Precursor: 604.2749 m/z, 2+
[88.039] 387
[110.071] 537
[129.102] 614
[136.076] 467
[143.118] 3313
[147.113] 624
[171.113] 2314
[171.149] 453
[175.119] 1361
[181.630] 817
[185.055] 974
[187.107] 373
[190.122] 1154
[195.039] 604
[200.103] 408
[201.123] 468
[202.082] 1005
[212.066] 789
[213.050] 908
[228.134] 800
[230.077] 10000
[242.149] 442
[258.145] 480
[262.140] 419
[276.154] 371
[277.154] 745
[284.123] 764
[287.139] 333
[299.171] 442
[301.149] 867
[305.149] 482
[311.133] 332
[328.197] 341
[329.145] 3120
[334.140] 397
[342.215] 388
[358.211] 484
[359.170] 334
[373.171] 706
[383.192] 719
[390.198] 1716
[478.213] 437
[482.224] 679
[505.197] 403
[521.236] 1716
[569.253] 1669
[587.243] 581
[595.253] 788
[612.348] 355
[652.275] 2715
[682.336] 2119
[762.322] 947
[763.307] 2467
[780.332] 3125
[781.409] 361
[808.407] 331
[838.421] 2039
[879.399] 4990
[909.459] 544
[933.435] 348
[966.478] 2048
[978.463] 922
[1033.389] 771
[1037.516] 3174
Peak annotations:
88.039,a1
129.102,y1-H2O
147.113,y1
202.082,a2
212.066,b2-H2O
213.050,b2-NH3
228.134,internal VQ
230.077,b2
258.145,y2-H2O
276.154,y2
301.149,a3
311.133,b3-H2O
329.145,b3
359.170,internal VQM
373.171,y3-NH3
390.198,y3
521.236,y4
652.275,y5
762.322,y6-H2O
763.307,y6-NH3
780.332,y6
879.399,y7
978.463,y8
Peptide candidates: {"DNVVQMMNEK": "firm"}
Mods: none
Molecular formula: C48H82N14O18S2
Calculated mass: 1206.5373 Da
Error: -1.7 ppm
Explained intensity: 53%
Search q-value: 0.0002
Order not fixed by the main ion series: D1-N2
Apparently also in the isolation window: AVAGAGVLSGYDK/2 at m/z 604.32, with b2 171.113, b3 242.149, y2 262.140, b4 299.171, y4 482.224, y5 569.253, y6 682.336, y7 781.409, y8 838.421, y9 909.459, y10 966.478, y11 1037.516

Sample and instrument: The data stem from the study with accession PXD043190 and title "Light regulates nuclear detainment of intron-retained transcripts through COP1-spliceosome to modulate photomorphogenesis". Sample organism: Arabidopsis thaliana. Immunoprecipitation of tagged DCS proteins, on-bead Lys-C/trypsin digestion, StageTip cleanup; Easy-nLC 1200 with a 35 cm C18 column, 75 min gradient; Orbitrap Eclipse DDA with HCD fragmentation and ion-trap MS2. Sample conditions: genotype: DCS3 overexpression (HA tag); treatment: immunoprecipitation bait DCS3 (HA tag). The enzyme used for digestion was trypsin. Fragmented using HCD.